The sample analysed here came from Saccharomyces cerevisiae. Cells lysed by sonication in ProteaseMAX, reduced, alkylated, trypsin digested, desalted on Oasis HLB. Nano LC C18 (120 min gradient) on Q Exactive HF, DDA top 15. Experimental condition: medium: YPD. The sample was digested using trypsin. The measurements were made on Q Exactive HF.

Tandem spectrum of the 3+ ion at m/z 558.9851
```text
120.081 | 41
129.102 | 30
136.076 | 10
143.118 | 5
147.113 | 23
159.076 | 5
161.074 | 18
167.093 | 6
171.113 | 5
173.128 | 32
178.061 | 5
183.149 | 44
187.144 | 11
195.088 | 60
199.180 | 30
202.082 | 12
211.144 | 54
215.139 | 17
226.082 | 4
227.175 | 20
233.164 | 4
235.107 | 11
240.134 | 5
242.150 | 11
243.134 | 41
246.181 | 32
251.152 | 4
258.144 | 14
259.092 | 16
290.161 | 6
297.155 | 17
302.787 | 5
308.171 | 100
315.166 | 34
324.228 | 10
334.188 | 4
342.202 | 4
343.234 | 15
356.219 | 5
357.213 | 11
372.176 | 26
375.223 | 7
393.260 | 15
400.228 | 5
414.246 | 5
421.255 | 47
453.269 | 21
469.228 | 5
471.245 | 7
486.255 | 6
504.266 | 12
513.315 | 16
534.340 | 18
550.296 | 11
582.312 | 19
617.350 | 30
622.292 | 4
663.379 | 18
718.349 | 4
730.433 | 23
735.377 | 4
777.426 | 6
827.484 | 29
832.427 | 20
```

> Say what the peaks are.
308.171 is b3 | 195.088 is b2 | 421.255 is b4 | 246.181 is y2 | 617.350 is y5 | 129.102 is y1-H2O | 827.484 is y7 | 372.176 is int(IEE) | 147.113 is y1 | 730.433 is y6 | 453.269 is int(PLIE) | 582.312 is int(PLIEE) | 663.379 is b6 | 534.340 is b5 | 393.260 is a4 | 504.266 is y4 | 357.213 is y3-H2O | 324.228 is int(PLI) | 375.223 is y3 | 471.245 is int(IEEV) | 486.255 is y4-H2O | 777.426 is b7 | 167.093 is a2 | 290.161 is b3-H2O | 414.246 is y7++ | 356.219 is int(IIE)

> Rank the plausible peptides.
GHLIIENAPLIEEVK [firm]

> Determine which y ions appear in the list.
y1, y2, y3, y4, y5, y6 and y7.

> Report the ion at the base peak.
The ion observed at m/z 308.171 is b3. It represents the first 3 residues (GHL), charge 1+.